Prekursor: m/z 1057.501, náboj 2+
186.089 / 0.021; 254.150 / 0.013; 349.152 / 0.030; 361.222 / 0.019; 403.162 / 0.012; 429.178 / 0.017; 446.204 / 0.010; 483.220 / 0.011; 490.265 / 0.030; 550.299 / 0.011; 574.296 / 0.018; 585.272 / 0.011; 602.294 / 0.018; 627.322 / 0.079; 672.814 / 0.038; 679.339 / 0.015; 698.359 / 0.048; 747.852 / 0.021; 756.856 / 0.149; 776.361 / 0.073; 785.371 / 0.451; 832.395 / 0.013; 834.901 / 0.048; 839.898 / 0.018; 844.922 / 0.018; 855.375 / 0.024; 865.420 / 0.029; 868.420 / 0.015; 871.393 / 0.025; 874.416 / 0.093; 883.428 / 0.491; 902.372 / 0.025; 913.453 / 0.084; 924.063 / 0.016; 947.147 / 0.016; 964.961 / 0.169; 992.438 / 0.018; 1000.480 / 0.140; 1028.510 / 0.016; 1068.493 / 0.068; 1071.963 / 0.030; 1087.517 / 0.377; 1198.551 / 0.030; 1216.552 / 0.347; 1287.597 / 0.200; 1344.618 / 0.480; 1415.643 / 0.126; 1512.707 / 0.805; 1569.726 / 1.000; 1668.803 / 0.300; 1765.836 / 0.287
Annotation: {"186.09": "b2", "254.15": "internal PVG", "349.15": "b3", "361.22": "y3", "429.18": "b4-NH3", "446.20": "b4", "490.27": "y4", "574.30": "a6", "585.27": "b6-NH3", "602.29": "b6", "627.32": "y5", "672.81": "y13^2", "698.36": "y6", "747.85": "y15-H2O^2", "756.86": "y15^2", "776.36": "y16-H2O^2", "785.37": "y16^2", "834.90": "y17^2", "874.42": "y18-H2O^2", "883.43": "y18^2", "913.45": "y8", "964.96": "y19^2", "1000.48": "y9", "1087.52": "y10", "1198.55": "y11-H2O", "1216.55": "y11", "1287.60": "y12", "1344.62": "y13", "1415.64": "y14", "1512.71": "y15", "1569.73": "y16", "1668.80": "y17", "1765.84": "y18"}
ID: ANYPVGPAGAESSQSAHESVR, probability 0.99
Molecular formula: C88H136N28O33 | Calculated monoisotopic mass: 2112.9825 Da | Explained intensity: 94% | Bonds covered: 16 of 20 | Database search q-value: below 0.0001 | Source protein: Uncharacterized protein (BN1205_024640, V4ZPQ9) | Protein positions: 787-807

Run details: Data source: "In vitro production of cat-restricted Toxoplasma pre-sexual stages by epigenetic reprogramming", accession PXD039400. Organisms in this study: Homo sapiens and Toxoplasma gondii RH. Infected human fibroblasts were lysed in cell lysis buffer. Proteins were stacked on a NuPAGE gel and digested in-gel with trypsin. NanoLC-MS/MS used a 200 cm µPAC column, a 360-min gradient and a Q Exactive HF. Recorded for this sample: strain: RH AP2XII-1 mAID / AP2XI-2 mAID; material: infected human foreskin fibroblast cells; genotype: AP2XII-1 and AP2XI-2 conditional double knockdown (auxin-inducible degron); treatment: indole-3-acetic acid (AP2 depletion); time: 48 h; medium: DMEM with 10% fetal bovine serum. Enzyme: trypsin. The instrument used was Q Exactive HF.